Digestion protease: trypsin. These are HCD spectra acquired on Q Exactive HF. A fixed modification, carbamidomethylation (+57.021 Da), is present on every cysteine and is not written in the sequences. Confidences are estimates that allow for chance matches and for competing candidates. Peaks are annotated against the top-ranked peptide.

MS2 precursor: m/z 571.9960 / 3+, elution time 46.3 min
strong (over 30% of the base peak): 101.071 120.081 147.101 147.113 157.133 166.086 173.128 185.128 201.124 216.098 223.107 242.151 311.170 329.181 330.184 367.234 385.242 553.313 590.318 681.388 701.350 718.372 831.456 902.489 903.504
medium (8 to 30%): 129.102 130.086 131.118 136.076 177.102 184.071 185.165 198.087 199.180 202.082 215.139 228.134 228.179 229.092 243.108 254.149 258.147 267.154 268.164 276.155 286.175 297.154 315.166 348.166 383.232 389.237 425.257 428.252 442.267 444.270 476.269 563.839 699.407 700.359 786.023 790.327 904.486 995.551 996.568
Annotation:
147.113  y1
276.155  y2
389.237  y3
476.269  y4
590.318  y5
718.372  y6
831.456  y7
902.489  y8
185.128  b2
286.175  b3
385.242  b4
699.407  b7
129.102  y1-H2O
130.086  y1-NH3
258.147  y2-H2O
700.359  y6-H2O
701.350  y6-NH3
268.164  b3-H2O
367.234  b4-H2O
681.388  b7-H2O
157.133  a2
297.154  INS-H2O internal
315.166  INS internal
428.252  TVIN internal
101.071  imm(Q)
Peptide candidates:
  LATVINSLALQNSIEK | confident
Modifications: none | Monoisotopic mass: 1712.9672 Da | Precursor mass error: -0.6 ppm | Cleavages seen: 12 of 15 | Observed mass: 1712.966 Da | Specificity: one end was not made by the enzyme